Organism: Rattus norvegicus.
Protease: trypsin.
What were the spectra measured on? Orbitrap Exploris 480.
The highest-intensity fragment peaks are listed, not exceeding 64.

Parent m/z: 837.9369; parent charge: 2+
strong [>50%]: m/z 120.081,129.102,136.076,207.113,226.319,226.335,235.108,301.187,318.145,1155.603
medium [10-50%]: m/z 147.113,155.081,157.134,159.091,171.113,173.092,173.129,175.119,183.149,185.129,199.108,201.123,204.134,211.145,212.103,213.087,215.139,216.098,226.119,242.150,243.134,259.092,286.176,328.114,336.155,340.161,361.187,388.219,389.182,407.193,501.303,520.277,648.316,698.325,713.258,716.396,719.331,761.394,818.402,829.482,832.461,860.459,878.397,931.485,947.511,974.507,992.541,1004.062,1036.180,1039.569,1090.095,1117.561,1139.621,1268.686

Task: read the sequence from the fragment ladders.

For the precursor at m/z 837.9369 in charge state 2+, the neutral mass is 1673.859 Da.

Take water plus a proton (19.018) as the start and read the y series from the C-terminus:
y1 147.113: +128.095 = K
y2 204.134: +57.021 = G
y3 301.187: +97.053 = P
y4 388.219: +87.032 = S
y5 501.303: +113.084 = L/I
y7 716.396: +215.093 = possibly N + T, or Q + S
y8 829.482: +113.086 = L/I
y9 992.541: +163.059 = Y
y10 1155.603: +163.062 = Y
y11 1268.686: +113.083 = L/I
Subtract the last y ion from the whole peptide (MH+): 406.18 = residues not identified by this step

b ions, from the N-terminus, starting at a proton (1.007):
b2 235.108: +234.101 = possibly A + Y, or F + S, or H + P
b3 336.155: +101.047 = T
b4 407.193: +71.038 = A
b5 520.277: +113.084 = L/I

Sequence with mass gaps: [gap 234.101]TALYYL[gap 215.093]LSPGK. L stands for leucine or isoleucine, which have the same mass.

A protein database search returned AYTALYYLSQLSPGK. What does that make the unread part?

234.101 = AY (calculated 234.100)
215.093 = SQ (calculated 215.091)
Calculated mass 1673.866 Da; observed 1673.859 Da.

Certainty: 0.99
Peaks accounted for: 129.102 (y1-H2O), 136.076 (immonium Y), 147.113 (y1), 155.081 (internal PG), 157.134 (internal AL-CO), 173.092 (internal TA), 173.129 (internal LS-CO), 185.129 (internal AL), 201.123 (internal LS), 204.134 (y2), 207.113 (a2), 216.098 (internal SQ), 235.108 (b2), 242.150 (internal QL), 286.176 (internal TAL), 301.187 (y3), 318.145 (b3-H2O), 336.155 (b3), 388.219 (y4), 389.182 (b4-H2O), 407.193 (b4), 501.303 (y5), 520.277 (b5), 716.396 (y7), 829.482 (y8), 992.541 (y9), 1155.603 (y10), 1268.686 (y11)